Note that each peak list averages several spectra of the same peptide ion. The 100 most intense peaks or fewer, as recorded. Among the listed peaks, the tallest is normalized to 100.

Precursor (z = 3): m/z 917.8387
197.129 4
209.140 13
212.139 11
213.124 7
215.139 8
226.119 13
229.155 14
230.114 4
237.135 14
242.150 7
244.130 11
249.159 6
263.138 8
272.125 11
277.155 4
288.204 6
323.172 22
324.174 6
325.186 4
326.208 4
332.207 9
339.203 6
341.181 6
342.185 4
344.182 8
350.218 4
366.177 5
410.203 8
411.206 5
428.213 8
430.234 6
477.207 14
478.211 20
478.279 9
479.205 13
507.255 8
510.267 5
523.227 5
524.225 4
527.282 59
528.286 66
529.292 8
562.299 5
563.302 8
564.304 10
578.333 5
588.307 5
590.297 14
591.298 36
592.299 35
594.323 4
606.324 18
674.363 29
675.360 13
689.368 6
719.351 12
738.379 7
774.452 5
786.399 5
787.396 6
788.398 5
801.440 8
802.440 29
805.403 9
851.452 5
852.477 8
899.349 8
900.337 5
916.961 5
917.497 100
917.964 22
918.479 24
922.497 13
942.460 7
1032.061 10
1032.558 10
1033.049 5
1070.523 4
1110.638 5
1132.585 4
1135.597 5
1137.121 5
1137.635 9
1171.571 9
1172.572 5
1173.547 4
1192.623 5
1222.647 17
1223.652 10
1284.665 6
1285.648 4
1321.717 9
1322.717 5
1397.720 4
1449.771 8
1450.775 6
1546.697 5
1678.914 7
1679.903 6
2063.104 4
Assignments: 674.363 = y6, 805.403 = y7, 942.460 = y8, 1070.523 = y9, 1171.571 = y10, 1284.665 = y11, 1397.720 = y12, 1678.914 = y15, 2063.104 = y19, 1032.061 = y19++, 1137.121 = y21++, 801.440 = y22+++, 237.135 = b2, 350.218 = b3, 787.396 = y7-H2O, 332.207 = b3-H2O, 209.140 = a2, 272.125 = internal SSP, 675.360 = y6 isotope, 788.398 = y7-H2O isotope, 1032.558 = y19++ isotope, 1033.049 = y19++ 2nd isotope, 1137.635 = y21++ isotope, 1172.572 = y10 isotope, 1285.648 = y11 isotope, 1679.903 = y15 isotope
Best candidate: HVLQ[Deamidated]PLPLSSPALLITQHMPPGFTR
Confidence: firm, 99%
Modifications: deamidation on Q4
Elemental formula: C127H203N33O33S
Source protein: Protein-glutamate methylesterase/protein-glutamine glutaminase (cheB, P07330)
Location: 173-197
Species: Escherichia coli
Order taken from the database: H1-V2, P5-L6, P7-S10, P11-L13, P20-R25

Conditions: This one is from Escherichia coli. The fragments were produced by HCD.